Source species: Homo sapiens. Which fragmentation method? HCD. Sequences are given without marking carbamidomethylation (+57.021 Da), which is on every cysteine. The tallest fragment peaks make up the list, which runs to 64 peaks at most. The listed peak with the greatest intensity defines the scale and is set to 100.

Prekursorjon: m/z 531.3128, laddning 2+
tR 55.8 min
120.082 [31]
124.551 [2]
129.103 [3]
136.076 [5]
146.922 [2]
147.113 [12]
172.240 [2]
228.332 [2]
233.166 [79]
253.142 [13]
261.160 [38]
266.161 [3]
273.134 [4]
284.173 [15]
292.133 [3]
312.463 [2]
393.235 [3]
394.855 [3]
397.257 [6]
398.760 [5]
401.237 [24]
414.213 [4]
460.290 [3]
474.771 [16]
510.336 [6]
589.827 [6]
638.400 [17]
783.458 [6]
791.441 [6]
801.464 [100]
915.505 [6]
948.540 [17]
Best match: LFYQLLHK 0.99
Chemical formula: C53H80N12O11 | Theoretical neutral mass: 1060.6070 Da | Mass error: +3.9 ppm | Backbone bonds with an ion: 7 of 7 | Organism: Homo sapiens | Order not shown by the fragments: none
Ion assignments: 147.113: y1 | 284.173: y2 | 397.257: y3 | 510.336: y4 | 638.400: y5 | 801.464: y6 | 401.237: y6++ | 948.540: y7 | 474.771: y7++ | 261.160: b2 | 915.505: b7 | 129.103: y1-H2O | 266.161: y2-H2O | 233.166: a2 | 120.082: Imm-F | 136.076: Imm-Y